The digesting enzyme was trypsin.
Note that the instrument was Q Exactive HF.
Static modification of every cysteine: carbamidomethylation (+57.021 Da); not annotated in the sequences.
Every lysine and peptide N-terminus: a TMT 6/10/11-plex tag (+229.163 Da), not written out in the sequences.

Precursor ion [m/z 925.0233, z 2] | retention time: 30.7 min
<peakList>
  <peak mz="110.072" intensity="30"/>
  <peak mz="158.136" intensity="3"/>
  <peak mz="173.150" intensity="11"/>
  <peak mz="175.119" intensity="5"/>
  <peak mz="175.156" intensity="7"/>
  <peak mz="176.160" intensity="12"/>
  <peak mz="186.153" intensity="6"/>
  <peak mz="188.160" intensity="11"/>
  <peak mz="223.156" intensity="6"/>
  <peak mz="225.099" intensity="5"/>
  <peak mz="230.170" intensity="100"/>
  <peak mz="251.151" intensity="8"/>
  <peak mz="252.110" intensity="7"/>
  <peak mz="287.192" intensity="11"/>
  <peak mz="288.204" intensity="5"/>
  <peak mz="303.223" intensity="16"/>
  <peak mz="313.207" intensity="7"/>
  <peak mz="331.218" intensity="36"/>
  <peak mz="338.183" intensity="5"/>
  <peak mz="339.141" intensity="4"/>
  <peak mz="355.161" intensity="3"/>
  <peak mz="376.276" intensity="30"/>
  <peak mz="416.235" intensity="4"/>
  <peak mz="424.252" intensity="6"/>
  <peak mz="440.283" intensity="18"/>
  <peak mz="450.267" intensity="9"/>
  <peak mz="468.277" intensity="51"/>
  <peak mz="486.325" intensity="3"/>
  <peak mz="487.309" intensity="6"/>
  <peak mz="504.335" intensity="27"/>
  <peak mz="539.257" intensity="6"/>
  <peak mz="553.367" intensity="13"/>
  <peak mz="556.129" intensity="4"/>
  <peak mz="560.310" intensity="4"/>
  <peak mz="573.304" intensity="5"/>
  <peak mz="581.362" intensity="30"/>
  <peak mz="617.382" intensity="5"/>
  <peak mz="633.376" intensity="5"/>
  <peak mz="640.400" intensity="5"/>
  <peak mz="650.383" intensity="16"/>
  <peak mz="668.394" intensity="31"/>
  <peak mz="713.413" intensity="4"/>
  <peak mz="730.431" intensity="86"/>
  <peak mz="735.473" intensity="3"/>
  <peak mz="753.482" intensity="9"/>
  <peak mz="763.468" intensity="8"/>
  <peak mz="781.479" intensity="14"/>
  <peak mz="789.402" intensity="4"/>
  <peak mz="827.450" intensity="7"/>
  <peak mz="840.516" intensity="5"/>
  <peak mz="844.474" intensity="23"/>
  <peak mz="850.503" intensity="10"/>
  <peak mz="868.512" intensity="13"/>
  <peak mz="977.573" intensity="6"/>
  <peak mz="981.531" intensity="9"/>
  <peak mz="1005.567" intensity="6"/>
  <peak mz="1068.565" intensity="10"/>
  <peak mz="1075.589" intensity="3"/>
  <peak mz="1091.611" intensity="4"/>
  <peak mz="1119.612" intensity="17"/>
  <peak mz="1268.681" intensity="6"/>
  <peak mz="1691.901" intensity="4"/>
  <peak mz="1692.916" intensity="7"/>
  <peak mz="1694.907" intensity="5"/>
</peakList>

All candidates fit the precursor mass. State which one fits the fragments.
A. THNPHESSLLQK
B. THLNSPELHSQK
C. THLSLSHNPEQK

Option C.

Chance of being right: 99%
Identified fragments: 376.276 is y1 +K, 504.335 is y2 +Q, 633.376 is y3 +E, 730.431 is y4 +P, 844.474 is y5 +N, 981.531 is y6 +H, 1068.565 is y7 +S, 1268.681 is y9 +SL, 331.218 is b1 +T, 468.277 is b2 +H, 581.362 is b3 +L, 668.394 is b4 +S, 781.479 is b5 +L, 868.512 is b6 +S, 1005.567 is b7 +H, 1119.612 is b8 +N, 560.310 is b8++, 486.325 is y2-H2O, 487.309 is y2-NH3, 827.450 is y5-NH3, 450.267 is b2-H2O, 650.383 is b4-H2O, 763.468 is b5-H2O, 850.503 is b6-H2O, 303.223 is a1, 440.283 is a2, 553.367 is a3, 640.400 is a4, 753.482 is a5, 840.516 is a6, 977.573 is a7, 1091.611 is a8, 223.156 is int. HL-CO, 225.099 is int. SH, 251.151 is int. HL, 252.110 is int. HN, 338.183 is int. HLS, 339.141 is int. SHN, 355.161 is int. PEQ, 110.072 is imm. H, 230.170 is whole tag